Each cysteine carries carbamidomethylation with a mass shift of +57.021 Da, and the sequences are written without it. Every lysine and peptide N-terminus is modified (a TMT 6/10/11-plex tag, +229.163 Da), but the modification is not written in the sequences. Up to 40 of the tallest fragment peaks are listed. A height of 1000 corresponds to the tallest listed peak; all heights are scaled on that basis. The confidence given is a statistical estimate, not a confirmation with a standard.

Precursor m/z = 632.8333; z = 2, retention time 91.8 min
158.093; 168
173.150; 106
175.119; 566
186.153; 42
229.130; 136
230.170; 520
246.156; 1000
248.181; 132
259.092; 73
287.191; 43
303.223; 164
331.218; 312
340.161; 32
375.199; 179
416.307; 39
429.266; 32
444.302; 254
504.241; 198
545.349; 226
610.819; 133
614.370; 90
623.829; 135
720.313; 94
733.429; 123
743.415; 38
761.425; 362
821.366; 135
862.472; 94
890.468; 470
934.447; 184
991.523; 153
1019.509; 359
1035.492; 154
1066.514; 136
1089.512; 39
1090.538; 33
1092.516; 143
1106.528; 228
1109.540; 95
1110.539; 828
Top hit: TLTSEEEAR 99%
Mods: only the fixed ones; Elemental formula: C49[13C]4H90N13[15N]O21; Theoretical neutral mass: 1263.6510 Da; Precursor mass error: +0.9 ppm; Explained intensity: 72%; Cleavages seen: 7 of 8; Source protein: L-lactate dehydrogenase A chain (LDHA, P00338); Protein positions: 307-315; Organism: Homo sapiens; Cleavage: one end was not made by the enzyme; Stretches of unproven order: S4-E5
What each peak is:
- 158.09: y1-NH3+
- 175.12: y1+
- 229.13: y2-NH3+
- 230.17: intact tag
- 246.16: y2+
- 259.09: EE internal
- 303.22: a1+
- 331.22: b1+
- 375.20: y3+
- 416.31: a2+
- 444.30: b2+
- 504.24: y4+
- 545.35: b3+
- 614.37: b4-H2O+
- 623.83: p-H2O++
- 720.31: y6+
- 733.43: a5+
- 743.42: b5-H2O+
- 761.43: b5+
- 821.37: y7+
- 862.47: a6+
- 890.47: b6+
- 934.45: y8+
- 1019.51: b7+
- 1090.54: b8+

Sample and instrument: The material is from Homo sapiens. Recorded for this sample: material: lung tissue; clinical group: never-smoker lung adenocarcinoma without EGFR or ALK alteration; extract: tryptic peptides, high-pH reversed-phase fraction, global proteome; fraction: 14. Cleaved with trypsin. For these measurements the instrument was Q Exactive and fragmentation was done by HCD.